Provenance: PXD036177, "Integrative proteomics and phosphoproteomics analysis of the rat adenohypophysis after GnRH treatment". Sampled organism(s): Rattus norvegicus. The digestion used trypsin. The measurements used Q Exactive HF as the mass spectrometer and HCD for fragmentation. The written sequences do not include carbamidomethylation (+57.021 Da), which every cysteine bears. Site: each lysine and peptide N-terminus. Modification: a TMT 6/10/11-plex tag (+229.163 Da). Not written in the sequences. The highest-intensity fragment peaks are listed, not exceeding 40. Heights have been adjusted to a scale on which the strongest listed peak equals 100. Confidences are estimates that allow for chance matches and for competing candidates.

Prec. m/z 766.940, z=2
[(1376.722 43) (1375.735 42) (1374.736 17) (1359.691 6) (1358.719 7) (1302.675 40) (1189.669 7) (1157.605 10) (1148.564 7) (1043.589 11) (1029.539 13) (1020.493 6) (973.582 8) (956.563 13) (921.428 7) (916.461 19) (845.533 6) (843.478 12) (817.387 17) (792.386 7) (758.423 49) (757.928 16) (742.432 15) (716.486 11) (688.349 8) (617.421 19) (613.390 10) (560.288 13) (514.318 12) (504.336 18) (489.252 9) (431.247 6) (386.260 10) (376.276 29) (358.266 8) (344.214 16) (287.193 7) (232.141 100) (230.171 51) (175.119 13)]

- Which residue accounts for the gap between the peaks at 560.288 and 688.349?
  Gap 128.061: glutamine (Q), residue mass 128.059.

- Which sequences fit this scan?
  NSEQEVLQK
Probability correct: 99%

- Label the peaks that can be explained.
  230.171 is tag ion | 344.214 is b1 | 358.266 is y1-H2O | 376.276 is y1 | 431.247 is b2 | 504.336 is y2 | 560.288 is b3 | 617.421 is y3 | 688.349 is b4 | 716.486 is y4 | 757.928 is p-H2O 2+ | 758.423 is p-NH3 2+ | 817.387 is b5 | 845.533 is y5 | 916.461 is b6 | 956.563 is y6-NH3 | 973.582 is y6 | 1029.539 is b7 | 1157.605 is b8 | 1189.669 is y8
Looks chimeric with: GVQVETISSGDGR, charge 2, m/z 767.41; its peaks: 175.119 is y1 | 232.141 is y2 | 386.260 is b2 | 514.318 is b3 | 613.390 is b4 | 742.432 is b5 | 792.386 is y8 | 843.478 is b6 | 921.428 is y9 | 1020.493 is y10 | 1148.564 is y11 | 1302.675 is b11